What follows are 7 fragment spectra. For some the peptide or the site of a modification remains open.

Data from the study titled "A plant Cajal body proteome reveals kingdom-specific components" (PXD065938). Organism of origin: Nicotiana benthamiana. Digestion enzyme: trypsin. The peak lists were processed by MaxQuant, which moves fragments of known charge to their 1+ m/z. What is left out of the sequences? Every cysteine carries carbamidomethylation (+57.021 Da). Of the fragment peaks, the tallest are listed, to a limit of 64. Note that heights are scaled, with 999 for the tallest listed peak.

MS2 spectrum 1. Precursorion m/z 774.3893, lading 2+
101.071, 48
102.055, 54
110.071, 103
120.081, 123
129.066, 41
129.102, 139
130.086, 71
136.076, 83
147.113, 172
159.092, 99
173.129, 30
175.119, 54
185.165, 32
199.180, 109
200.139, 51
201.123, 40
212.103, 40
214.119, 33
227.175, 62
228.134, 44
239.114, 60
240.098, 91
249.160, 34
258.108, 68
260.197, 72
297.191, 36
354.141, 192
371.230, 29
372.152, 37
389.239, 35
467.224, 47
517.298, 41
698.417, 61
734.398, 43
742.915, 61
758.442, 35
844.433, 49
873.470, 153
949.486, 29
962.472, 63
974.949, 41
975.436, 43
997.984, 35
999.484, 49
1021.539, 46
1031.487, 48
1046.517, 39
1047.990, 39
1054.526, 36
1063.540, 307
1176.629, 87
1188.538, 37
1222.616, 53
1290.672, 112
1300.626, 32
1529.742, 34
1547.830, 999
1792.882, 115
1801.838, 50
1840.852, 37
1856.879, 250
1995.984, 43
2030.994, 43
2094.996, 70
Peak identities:
147.11	y1 +K
260.20	y2 +L
389.24	y3 +E
517.30	y4 +Q
758.44	y6 +QL
873.47	y7 +D
1063.54	y8 +W[+3.9949]
1176.63	y9 +L
1290.67	y10 +N
258.11	b2 +EQ
372.15	b3 +N
1031.49	b8
129.10	y1-H2O
130.09	y1-NH3
371.23	y3-H2O
1046.52	y8-NH3
240.10	b2-H2O
354.14	b3-H2O
467.22	b4-H2O
102.06	a1
101.07	immonium Q
159.09	immonium W
Peptide: EQNLW[+3.9949]DQLQELK, 0.90
Modified residues: oxidation to kynurenine on W5
Calculated monoisotopic mass: 1546.7627 Da
Stretches of unproven order: E1-Q2, Q7-L8

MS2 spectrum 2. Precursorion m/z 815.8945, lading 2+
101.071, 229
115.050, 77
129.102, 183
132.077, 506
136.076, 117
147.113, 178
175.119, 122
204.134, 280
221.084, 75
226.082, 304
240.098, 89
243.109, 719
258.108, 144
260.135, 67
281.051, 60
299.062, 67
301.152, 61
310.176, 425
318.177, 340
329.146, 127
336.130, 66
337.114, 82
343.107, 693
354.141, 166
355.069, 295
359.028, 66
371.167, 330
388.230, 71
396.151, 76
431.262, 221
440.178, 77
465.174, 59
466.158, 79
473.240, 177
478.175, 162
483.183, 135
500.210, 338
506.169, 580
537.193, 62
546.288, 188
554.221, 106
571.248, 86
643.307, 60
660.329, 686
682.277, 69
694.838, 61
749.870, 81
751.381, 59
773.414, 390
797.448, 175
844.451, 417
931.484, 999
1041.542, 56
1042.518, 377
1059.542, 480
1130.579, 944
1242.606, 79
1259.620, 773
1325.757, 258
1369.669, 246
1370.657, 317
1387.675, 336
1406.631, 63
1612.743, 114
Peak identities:
147.11	y1 +K
204.13	y2 +G
318.18	y3 +N
431.26	y4 +L
546.29	y5 +D
660.33	y6 +N
773.41	y7 +I
844.45	y8 +A
931.48	y9 +S
1059.54	y10 +Q
1130.58	y11 +A
1259.62	y12 +E
1387.68	y13 +Q
243.11	b2 +NQ
371.17	b3 +Q
500.21	b4 +E
571.25	b5 +A
129.10	y1-H2O
301.15	y3-NH3
643.31	y6-NH3
1042.52	y10-NH3
1242.61	y12-NH3
1369.67	y13-H2O
1370.66	y13-NH3
226.08	b2-NH3
354.14	b3-NH3
483.18	b4-NH3
554.22	b5-NH3
682.28	b6-NH3
240.10	QE-H2O internal
258.11	QE internal
329.15	QEA internal
101.07	immonium Q
Peptide: NQQEAQSAINDLNGK isolated at M+1, 0.99
Modified residues: none
Calculated monoisotopic mass: 1628.7754 Da
Stretches of unproven order: N1-Q2

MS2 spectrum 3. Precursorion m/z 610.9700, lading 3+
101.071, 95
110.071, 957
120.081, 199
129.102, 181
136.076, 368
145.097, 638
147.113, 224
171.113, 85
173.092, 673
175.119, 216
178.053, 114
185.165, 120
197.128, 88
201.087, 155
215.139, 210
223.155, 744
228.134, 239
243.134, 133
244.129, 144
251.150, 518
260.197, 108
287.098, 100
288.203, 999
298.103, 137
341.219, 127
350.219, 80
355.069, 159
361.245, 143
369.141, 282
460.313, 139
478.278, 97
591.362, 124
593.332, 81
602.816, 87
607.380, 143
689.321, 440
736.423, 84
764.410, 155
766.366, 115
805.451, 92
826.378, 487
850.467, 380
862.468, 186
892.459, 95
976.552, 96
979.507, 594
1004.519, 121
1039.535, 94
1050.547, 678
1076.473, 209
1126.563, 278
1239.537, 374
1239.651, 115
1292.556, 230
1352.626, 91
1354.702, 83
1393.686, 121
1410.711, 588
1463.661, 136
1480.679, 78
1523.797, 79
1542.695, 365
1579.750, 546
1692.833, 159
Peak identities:
175.12	y1 +R
288.20	y2 +I
689.32	y6
826.38	y7 +H
1076.47	y9 +SY
1239.54	y10 +Y
1352.63	y11 +I
1480.68	y12 +Q
1579.75	y13 +V
1692.83	y14 +I
251.15	b2 +HI
350.22	b3 +V
478.28	b4 +Q
591.36	b5 +I
1004.52	b8 +YSY
1542.70	b13
1463.66	y12-NH3
223.16	a2
228.13	VQ internal
287.10	GND internal
341.22	IVQ internal
101.07	immonium Q
110.07	immonium H
136.08	immonium Y
Peptide: HIVQIYSYHGNDDIR isolated at M+1, 0.99
Modified residues: none
Calculated monoisotopic mass: 1828.8856 Da
Stretches of unproven order: S7-Y8, G10-D13

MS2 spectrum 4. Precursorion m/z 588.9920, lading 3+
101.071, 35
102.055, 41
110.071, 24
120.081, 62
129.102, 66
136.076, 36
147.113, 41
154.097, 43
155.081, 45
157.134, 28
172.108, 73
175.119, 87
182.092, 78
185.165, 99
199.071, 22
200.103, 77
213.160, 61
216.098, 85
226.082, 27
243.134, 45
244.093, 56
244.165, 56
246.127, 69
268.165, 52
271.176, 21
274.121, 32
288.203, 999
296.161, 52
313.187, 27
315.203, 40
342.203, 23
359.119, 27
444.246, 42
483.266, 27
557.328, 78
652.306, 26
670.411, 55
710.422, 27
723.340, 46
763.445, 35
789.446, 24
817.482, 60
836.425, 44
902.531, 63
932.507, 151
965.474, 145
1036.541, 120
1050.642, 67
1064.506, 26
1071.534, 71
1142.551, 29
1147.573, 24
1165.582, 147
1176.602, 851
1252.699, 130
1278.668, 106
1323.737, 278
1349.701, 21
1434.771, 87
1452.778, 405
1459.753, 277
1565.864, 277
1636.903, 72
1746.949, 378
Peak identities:
175.12	y1 +R
288.20	y2 +I
710.42	y6
1050.64	y9 +AVR[+14.0157]
1252.70	y11 +SD
1323.74	y12 +A
1452.78	y13 +E
1565.86	y14 +I
1636.90	y15 +A
200.10	b2 +QA
313.19	b3 +I
271.18	y2-NH3
1434.77	y13-H2O
182.09	b2-H2O
296.16	b3-NH3
1459.75	b14-H2O
101.07	a1
172.11	a2
243.13	IE internal
102.06	immonium E
Peptide: QAIEASDAVR[+14.0157]PIPDIR, 0.70; QAIEASD[+14.0157]AVRPIPDIR, 0.10; QAIEASDAVRPIPD[+14.0157]IR, 0.05
Too few site-determining ions to place the modification firmly.

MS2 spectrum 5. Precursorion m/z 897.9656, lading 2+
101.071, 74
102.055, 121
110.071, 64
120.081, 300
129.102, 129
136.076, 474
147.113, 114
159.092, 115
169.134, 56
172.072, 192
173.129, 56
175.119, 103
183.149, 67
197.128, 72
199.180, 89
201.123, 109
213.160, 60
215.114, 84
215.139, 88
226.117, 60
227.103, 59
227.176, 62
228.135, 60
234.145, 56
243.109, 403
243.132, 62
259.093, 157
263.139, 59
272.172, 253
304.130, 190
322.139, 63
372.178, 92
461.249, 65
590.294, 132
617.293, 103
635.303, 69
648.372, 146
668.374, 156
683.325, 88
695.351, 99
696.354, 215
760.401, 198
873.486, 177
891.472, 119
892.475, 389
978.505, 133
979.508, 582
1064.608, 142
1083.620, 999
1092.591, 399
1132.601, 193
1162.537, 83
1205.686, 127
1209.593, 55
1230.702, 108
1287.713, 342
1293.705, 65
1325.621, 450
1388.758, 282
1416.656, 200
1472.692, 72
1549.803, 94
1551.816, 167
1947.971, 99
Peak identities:
147.11	y1 +K
461.25	y3 +WQ
590.29	y4 +E
760.40	y6 +GI
873.49	y7 +L
1083.62	y9 +PI
1230.70	y10 +F
1287.71	y11 +G
1388.76	y12 +T
1551.82	y13 +Y
172.07	b2 +NG
243.11	b3 +A
129.10	y1-H2O
215.11	a3
304.13	YTG-H2O internal
322.14	YTG internal
101.07	immonium Q
102.06	immonium E
120.08	immonium F
136.08	immonium Y
159.09	immonium W
Peptide: NGAYTGFPILGIEWQK isolated at M+1, 0.99
Modified residues: none
Calculated monoisotopic mass: 1792.9148 Da
Stretches of unproven order: N1-G2, P8-I9, G11-I12, W14-Q15

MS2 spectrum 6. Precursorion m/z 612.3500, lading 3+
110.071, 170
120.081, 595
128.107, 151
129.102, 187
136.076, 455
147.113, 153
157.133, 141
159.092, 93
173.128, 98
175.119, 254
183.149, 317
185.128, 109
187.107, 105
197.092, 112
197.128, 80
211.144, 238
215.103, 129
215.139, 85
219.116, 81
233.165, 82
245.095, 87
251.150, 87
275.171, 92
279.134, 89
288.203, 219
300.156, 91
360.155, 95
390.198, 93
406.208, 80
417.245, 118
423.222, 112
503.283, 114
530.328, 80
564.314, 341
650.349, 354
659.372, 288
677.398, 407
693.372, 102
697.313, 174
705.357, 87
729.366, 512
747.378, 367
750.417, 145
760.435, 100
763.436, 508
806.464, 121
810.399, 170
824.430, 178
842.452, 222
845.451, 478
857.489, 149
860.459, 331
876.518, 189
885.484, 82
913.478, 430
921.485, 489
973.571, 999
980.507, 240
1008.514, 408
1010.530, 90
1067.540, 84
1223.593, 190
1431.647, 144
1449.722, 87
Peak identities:
147.11	y1 +K
275.17	y3 +GA
390.20	y4 +D
503.28	y5 +I
650.35	y6 +F
763.44	y7 +L
876.52	y8 +L
973.57	y9 +P
187.11	b2 +SV
747.38	b8
860.46	b9 +L
129.10	y1-H2O
729.37	b8-H2O
842.45	b9-H2O
110.07	immonium H
120.08	immonium F
Peptide: SVHPPAASLPLLFIDGAK isolated at M+2, 0.99
Modified residues: none
Calculated monoisotopic mass: 1832.0196 Da
Stretches of unproven order: S1-V2, H3-S8, G16-A17

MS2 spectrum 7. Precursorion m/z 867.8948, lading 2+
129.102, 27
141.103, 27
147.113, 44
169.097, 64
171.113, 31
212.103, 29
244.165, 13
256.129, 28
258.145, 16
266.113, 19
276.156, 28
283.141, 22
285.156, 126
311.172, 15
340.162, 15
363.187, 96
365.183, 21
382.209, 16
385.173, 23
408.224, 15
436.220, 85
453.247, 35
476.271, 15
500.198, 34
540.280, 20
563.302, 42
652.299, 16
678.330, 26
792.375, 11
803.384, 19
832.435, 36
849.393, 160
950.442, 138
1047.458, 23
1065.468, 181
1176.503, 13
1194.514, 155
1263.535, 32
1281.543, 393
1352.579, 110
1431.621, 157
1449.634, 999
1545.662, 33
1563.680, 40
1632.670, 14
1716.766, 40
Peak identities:
147.11	y1 +K
276.16	y2 +E
363.19	y3 +S
476.27	y4 +L
563.30	y5 +S
678.33	y6 +D
792.38	y7 +N
849.39	y8 +G
950.44	y9 +T
1065.47	y10 +D
1194.51	y11 +E
1281.54	y12 +S
1352.58	y13 +A
1449.63	y14 +P
1563.68	y15 +N
171.11	b2 +LG
285.16	b3 +N
382.21	b4 +P
453.25	b5 +A
540.28	b6 +S
129.10	y1-H2O
258.15	y2-H2O
1047.46	y10-H2O
1176.50	y11-H2O
1263.54	y12-H2O
1431.62	y14-H2O
1545.66	y15-H2O
365.18	b4-NH3
436.22	b5-NH3
652.30	b7-NH3
141.10	PA-CO internal
169.10	PA internal
212.10	NP internal
256.13	PAS internal
283.14	NPA internal
340.16	GNPA internal
385.17	PASE internal
500.20	PASED internal
Peptide: LGNPASEDTGNDSLSEK isolated at M+1, 0.99
Modified residues: none
Calculated monoisotopic mass: 1732.7752 Da
Stretches of unproven order: L1-G2